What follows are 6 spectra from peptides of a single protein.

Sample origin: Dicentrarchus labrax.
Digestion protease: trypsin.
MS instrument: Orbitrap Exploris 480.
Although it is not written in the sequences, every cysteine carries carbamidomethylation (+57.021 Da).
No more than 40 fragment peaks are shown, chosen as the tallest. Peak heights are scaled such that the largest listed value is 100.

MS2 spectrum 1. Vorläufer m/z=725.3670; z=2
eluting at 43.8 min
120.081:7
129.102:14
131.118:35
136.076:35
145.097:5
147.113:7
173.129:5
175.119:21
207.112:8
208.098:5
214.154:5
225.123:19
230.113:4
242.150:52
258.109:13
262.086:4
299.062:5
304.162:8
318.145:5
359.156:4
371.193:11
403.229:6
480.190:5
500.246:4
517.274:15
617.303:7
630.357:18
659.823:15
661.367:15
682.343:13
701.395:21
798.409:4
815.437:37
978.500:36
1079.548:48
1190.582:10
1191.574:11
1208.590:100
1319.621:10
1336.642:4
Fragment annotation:
y1	175.119
y2	304.162
y3	403.229
y4	517.274
y5	630.357
y6	701.395
y7	815.437
y8	978.500
y9	1079.548
y10	1208.590
y11	1336.642
b2	242.150
b3	371.193
y4-NH3	500.246
y7-NH3	798.409
y10-H2O	1190.582
y10-NH3	1191.574
y11-NH3	1319.621
y11-H2O 2+	659.823
b2-NH3	225.123
a2	214.154
int QE-CO	230.113
int QE	258.109
int QET	359.156
immonium Y	136.076
Putative peptide: IQETYNALNVER (confidence 99%)

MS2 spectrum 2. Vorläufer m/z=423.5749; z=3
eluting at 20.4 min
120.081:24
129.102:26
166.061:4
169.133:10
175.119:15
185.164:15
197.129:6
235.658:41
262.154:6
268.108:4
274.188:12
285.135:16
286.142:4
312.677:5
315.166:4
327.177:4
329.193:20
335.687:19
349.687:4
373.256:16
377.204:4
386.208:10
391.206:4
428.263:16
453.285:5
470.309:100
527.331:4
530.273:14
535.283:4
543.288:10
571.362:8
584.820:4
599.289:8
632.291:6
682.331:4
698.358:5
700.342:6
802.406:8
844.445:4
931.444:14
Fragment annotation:
y1	175.119
y2	274.188
y3	373.256
y4	470.309
y4 2+	235.658
y5	571.362
b2	285.135
b5	599.289
b6	698.358
b6 2+	349.687
y4-NH3	453.285
b7-H2O 2+	391.206
int PV-CO	169.133
int PV	197.129
int GEV	286.142
int KGE	315.166
immonium F	120.081
Putative peptide: FHKGEVTPVVR (confidence 99%)
Probably mixed in: VIKEGTTDVGPR [z=3] - y3 329.193, y4 428.263, y5 543.288, y8 802.406, b8 844.445, y9 931.444

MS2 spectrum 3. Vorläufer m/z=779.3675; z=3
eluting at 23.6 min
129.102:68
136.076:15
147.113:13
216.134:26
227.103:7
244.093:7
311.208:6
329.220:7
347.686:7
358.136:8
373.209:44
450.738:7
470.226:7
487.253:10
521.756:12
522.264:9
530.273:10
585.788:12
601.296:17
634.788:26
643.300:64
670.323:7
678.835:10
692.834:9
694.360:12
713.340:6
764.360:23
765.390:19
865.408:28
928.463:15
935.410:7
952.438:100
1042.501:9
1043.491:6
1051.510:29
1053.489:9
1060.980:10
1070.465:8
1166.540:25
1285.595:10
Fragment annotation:
y1	147.113
y3	373.209
y4	487.253
y5	601.296
y6	764.360
y7	865.408
y8	952.438
y9	1051.510
y10	1166.540
y18 2+	1060.980
b2	216.134
b3	329.220
b6	694.360
b6 2+	347.686
b8	928.463
b9	1042.501
b9 2+	521.756
b10 2+	585.788
b11	1285.595
b11 2+	643.300
b12 2+	692.834
y1-H2O	129.102
y4-NH3	470.226
y8-NH3	935.410
b3-H2O	311.208
b11-NH3 2+	634.788
int PE	227.103
int QD	244.093
int NQD	358.136
immonium Y	136.076
Putative peptide: SKLNNHAYNQDVSTYNNPEK (confidence 99%)

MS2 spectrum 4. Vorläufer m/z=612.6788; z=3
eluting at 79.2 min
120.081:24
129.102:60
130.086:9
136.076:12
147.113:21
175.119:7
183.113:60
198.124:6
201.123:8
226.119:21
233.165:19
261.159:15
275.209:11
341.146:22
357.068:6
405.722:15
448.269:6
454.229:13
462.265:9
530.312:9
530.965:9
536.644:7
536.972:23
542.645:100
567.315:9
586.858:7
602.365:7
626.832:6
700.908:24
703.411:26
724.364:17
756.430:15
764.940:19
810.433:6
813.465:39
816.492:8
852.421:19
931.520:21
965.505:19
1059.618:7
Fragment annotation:
y1	147.113
y2	275.209
y5	602.365
y6	703.411
y7	816.492
y8	931.520
y9	1059.618
y9 2+	530.312
y10 2+	586.858
y12 2+	700.908
y13 2+	764.940
y14 2+	813.465
y14 3+	542.645
b10 2+	567.315
y1-H2O	129.102
y1-NH3	130.086
y13-NH3 2+	756.430
a2	183.113
int PQD	341.146
int PQDL	454.229
Putative peptide: (pyro)-QVPQDLLKDITNNVKK (confidence 99%)

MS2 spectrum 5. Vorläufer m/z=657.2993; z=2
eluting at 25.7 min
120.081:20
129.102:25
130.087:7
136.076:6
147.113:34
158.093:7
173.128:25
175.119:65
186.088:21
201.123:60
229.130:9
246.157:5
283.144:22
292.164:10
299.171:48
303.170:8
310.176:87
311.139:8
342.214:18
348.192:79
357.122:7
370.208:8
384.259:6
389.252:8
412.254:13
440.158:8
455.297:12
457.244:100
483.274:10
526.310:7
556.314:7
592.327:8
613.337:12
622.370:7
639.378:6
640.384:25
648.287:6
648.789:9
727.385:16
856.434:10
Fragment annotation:
y1	175.119
y3	389.252
y4	526.310
y5	613.337
y6	727.385
y7	856.434
b3	357.122
y1-NH3	158.093
b4-H2O	440.158
parent-NH3 2+	648.789
Putative peptide: (pyro)-QMNTENSHTLR (confidence 99%)

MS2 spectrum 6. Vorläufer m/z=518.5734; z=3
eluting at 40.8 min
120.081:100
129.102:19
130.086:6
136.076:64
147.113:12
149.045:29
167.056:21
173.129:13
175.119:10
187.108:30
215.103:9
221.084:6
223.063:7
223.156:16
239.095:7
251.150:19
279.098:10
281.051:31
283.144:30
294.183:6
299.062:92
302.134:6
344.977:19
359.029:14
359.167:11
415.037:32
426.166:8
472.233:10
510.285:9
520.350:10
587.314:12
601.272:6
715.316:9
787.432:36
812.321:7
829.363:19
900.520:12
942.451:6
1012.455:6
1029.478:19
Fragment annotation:
y1	147.113
y4	472.233
y5	601.272
y6	715.316
y7	829.363
y8	942.451
y9	1029.478
b3	426.166
y1-H2O	129.102
y1-NH3	130.086
y9-NH3	1012.455
a2	283.144
int DVS	302.134
immonium F	120.081
immonium Y	136.076
Putative peptide: FYDVSLNNEGHMK (confidence 99%)

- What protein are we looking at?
  Apolipoprotein Ba (apoba, A0A8C4DSJ0).